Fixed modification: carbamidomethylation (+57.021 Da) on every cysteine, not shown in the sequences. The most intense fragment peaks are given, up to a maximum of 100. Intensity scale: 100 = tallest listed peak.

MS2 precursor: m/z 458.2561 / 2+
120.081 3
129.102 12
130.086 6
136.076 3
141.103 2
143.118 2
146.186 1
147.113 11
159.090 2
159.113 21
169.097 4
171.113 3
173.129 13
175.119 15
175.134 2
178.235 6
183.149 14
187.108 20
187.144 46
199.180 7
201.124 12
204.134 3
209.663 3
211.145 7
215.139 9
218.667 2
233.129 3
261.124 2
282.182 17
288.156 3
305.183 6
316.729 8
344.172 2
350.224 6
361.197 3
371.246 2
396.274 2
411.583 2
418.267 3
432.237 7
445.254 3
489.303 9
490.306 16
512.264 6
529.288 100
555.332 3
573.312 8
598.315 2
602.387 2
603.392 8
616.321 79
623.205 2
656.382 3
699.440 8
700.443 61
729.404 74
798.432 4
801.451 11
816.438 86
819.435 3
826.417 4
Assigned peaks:
| m/z | ion |
|---|---|
| 175.119 | y1 +R |
| 361.197 | y2 +W |
| 432.237 | y3 +A |
| 529.288 | y4 +P |
| 616.321 | y5 +S |
| 729.404 | y6 +L |
| 816.438 | y7 +S |
| 187.108 | b2 +VS |
| 344.172 | y2-NH3 |
| 512.264 | y4-NH3 |
| 598.315 | y5-H2O |
| 798.432 | y7-H2O |
| 169.097 | b2-H2O |
| 282.182 | b3-H2O |
| 159.113 | a2 |
| 173.129 | int. SL-CO |
| 201.124 | int. SL |
| 288.156 | int. SLS |
| 159.090 | Imm-W |
Proposed peptides: {"VSLSPAWR": "99%"}
Mods: none
Molecular formula: C42H66N12O11
Calculated monoisotopic mass: 914.4974 Da
Error: +0.3 ppm
Bonds covered: 7 of 7
Neutral mass: 914.498 Da

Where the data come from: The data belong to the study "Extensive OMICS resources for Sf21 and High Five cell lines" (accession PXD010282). The study's record names Spodoptera frugiperda and Trichoplusia ni. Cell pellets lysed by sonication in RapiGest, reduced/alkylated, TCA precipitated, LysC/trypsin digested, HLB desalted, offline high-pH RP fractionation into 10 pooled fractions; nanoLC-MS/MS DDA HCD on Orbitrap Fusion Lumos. Conditions of this sample: strain: High Five; material: cells; extract: tryptic peptides, high pH reversed-phase prefractionated; method: MaxQuant Andromeda peak list, HCD FTMS. Protein digestion was performed with trypsin. The peak lists were processed by MaxQuant, which moves fragments of known charge to their 1+ m/z.